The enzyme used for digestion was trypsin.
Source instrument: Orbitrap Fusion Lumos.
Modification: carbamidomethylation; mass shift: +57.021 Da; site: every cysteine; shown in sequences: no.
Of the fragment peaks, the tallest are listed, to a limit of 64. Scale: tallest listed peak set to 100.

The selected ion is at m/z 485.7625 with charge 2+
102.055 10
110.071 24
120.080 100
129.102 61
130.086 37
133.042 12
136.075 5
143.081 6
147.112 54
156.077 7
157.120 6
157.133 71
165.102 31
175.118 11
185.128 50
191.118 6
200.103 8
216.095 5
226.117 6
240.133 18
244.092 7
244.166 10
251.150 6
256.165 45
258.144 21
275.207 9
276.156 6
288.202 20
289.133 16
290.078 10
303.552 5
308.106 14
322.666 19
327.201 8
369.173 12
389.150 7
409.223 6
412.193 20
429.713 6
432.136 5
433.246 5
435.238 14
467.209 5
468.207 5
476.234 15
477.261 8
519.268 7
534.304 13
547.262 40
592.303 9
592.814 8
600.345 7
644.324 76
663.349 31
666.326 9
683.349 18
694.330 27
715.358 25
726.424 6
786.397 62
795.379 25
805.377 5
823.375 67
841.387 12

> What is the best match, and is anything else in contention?
- ALAAPAAEEK (0.99)

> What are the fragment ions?
644.32 is y6, 157.13 is a2, 786.40 is y8, 129.10 is y1-H2O, 147.11 is y1, 185.13 is b2, 256.17 is b3, 130.09 is y1-NH3, 715.36 is y7, 258.14 is y2-H2O, 322.67 is y6^2, 240.13 is int AAP, 476.23 is y4, 369.17 is int PAAE, 102.06 is Imm-E, 327.20 is b4, 276.16 is y2, 143.08 is int AA

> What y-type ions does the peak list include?
y1, y2, y4, y6, y7 and y8.

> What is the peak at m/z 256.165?
You are looking at b3 at m/z 256.165, which corresponds to the first 3 residues (ALA), charge 1+.